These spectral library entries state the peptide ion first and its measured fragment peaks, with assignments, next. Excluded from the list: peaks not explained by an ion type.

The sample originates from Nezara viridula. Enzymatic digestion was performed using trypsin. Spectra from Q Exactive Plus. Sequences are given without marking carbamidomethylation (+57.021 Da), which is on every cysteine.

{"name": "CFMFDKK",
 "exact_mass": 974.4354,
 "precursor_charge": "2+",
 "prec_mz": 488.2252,
 "mzs": [84.081, 88.040, 104.053, 120.081, 129.102, 130.086, 133.043, 147.113, 257.196, 275.207, 280.111, 308.106, 390.234, 394.141, 439.145, 479.711, 537.302, 668.344, 815.414],
 "intensities": [59.5, 4.4, 23.9, 52.8, 100.0, 28.7, 42.6, 54.9, 3.7, 42.2, 97.0, 38.8, 10.6, 4.7, 16.5, 19.0, 22.0, 45.0, 9.1],
 "annotation": ["K-NH3 immonium", "D immonium", "M immonium", "F immonium", "y_1-H2O", "y_1-NH3", "a_1", "y_1", "y_2-H2O", "y_2", "a_2", "b_2", "y_3", "internal MFD", "b_3", "prec-NH3++", "y_4", "y_5", "y_6"]}
Estimated confidence: almost certain, 99%

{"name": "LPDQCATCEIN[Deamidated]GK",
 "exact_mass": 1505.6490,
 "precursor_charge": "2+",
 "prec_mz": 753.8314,
 "mzs": [129.103, 130.086, 147.113, 183.149, 201.124, 204.134, 211.144, 213.087, 229.119, 244.093, 319.162, 326.173, 341.146, 432.247, 454.229, 697.290, 721.325, 822.368, 893.400, 1053.428, 1075.436, 1164.461, 1181.499, 1296.527, 1303.536],
 "intensities": [18.1, 4.1, 5.5, 13.7, 5.5, 45.6, 4.7, 6.9, 3.7, 16.1, 30.0, 4.4, 21.0, 13.2, 7.3, 100.0, 11.1, 14.5, 23.5, 22.1, 5.9, 6.2, 13.5, 20.7, 5.3],
 "annotation": ["y_1-H2O", "y_1-NH3", "y_1", "a_2", "internal IN[Deamidated]-CO", "y_2", "b_2", "internal PD", "internal IN[Deamidated]", "internal DQ", "y_3", "b_3", "internal PDQ", "y_4", "b_4", "y_12++", "y_6", "y_7", "y_8", "y_9", "b_9", "y_10-NH3", "y_10", "y_11", "b_11"]}
Estimated confidence: almost certain, 99%

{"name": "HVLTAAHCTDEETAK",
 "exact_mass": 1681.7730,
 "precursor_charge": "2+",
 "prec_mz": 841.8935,
 "mzs": [129.102, 130.087, 147.113, 209.140, 218.150, 237.135, 319.198, 332.208, 350.218, 433.255, 451.265, 504.291, 522.302, 565.344, 577.282, 593.340, 618.274, 618.779, 682.797, 692.310, 715.320, 723.831, 724.331, 730.405, 733.328, 733.828, 759.831, 773.363, 793.351, 832.892, 833.390, 953.396, 1090.449, 1106.506, 1161.488, 1232.518, 1235.552, 1333.575, 1364.580, 1428.648, 1446.657],
 "intensities": [9.7, 3.5, 11.4, 88.9, 10.2, 100.0, 13.8, 33.8, 14.5, 9.5, 2.8, 8.5, 5.3, 3.6, 16.5, 21.7, 2.9, 3.0, 9.9, 3.2, 3.1, 19.8, 33.4, 4.3, 7.6, 9.0, 5.0, 13.1, 9.1, 11.1, 23.0, 17.0, 23.8, 8.4, 29.3, 16.3, 3.1, 27.9, 11.0, 4.8, 67.2],
 "annotation": ["y_1-H2O", "y_1-NH3", "y_1", "a_2", "y_2", "b_2", "y_3", "b_3-H2O", "b_3", "b_4-H2O", "b_4", "b_5-H2O", "b_5", "a_6", "y_5", "b_6", "b_11++", "b_11++ iso1", "b_12++", "y_6", "y_13-NH3++", "y_13++", "y_13++ iso1", "b_7", "b_13++", "b_13++ iso1", "b_14-H2O++", "y_14++", "y_7", "prec-H2O++", "prec-NH3++", "y_8", "y_9", "b_10", "y_10", "y_11", "b_11", "y_12", "b_12", "y_13-H2O", "y_13"]}
Estimated confidence: almost certain, 99%

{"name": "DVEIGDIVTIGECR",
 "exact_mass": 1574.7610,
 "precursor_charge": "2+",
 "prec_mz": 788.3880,
 "mzs": [133.043, 175.119, 187.107, 197.128, 201.123, 215.102, 215.136, 225.123, 229.119, 243.134, 286.139, 300.153, 316.150, 335.148, 342.200, 344.144, 371.227, 385.207, 399.225, 415.182, 429.233, 457.230, 464.191, 514.250, 521.212, 611.264, 629.273, 634.296, 724.354, 735.343, 742.359, 834.412, 947.493, 1062.520, 1119.545, 1232.630, 1361.658],
 "intensities": [1.8, 6.6, 52.1, 2.9, 1.6, 64.5, 9.6, 2.2, 2.4, 6.0, 8.4, 1.7, 2.0, 17.3, 3.2, 83.8, 2.3, 2.0, 3.0, 8.9, 1.8, 9.5, 6.1, 7.0, 57.6, 3.1, 12.0, 17.6, 3.1, 62.5, 11.9, 64.2, 25.3, 22.6, 100.0, 31.7, 9.8],
 "annotation": ["C(cam) immonium", "y_1", "a_2", "internal TI-H2O", "internal VT", "b_2", "internal TI", "internal EI-H2O", "internal VE", "internal EI", "internal IGD", "internal EIG", "a_3", "y_2", "internal VEI", "b_3", "internal VTIG", "internal GDIV", "internal VEIG", "internal EIGD", "a_4", "b_4", "y_3", "b_5", "y_4", "b_6-H2O", "b_6", "y_5", "b_7-H2O", "y_6", "b_7", "y_7", "y_8", "y_9", "y_10", "y_11", "y_12"]}
Estimated confidence: almost certain, 99%

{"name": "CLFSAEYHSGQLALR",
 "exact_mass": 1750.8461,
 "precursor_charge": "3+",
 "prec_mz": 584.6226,
 "mzs": [133.043, 136.076, 157.134, 175.118, 185.128, 201.087, 246.127, 274.122, 421.190, 432.249, 441.251, 522.783, 578.299, 622.824, 623.326, 666.339, 666.838, 730.867, 731.369, 739.872, 740.373, 744.436, 881.495, 1044.562],
 "intensities": [11.2, 7.6, 9.3, 10.8, 6.5, 3.9, 100.0, 21.0, 5.1, 6.2, 15.5, 7.5, 5.6, 10.3, 10.6, 16.9, 17.3, 9.4, 10.1, 31.8, 36.1, 38.0, 22.7, 9.2],
 "annotation": ["a_1", "Y immonium", "internal LA-CO", "y_1", "internal LA", "internal AE", "a_2", "b_2", "b_3", "y_8-H2O++", "y_8++", "y_9++", "y_10-H2O++", "y_11++", "y_11++ iso1", "y_12++", "y_12++ iso1", "y_13-H2O++", "y_13-H2O++ iso1", "y_13++", "y_13++ iso1", "y_7", "y_8", "y_9"]}
Estimated confidence: almost certain, 99%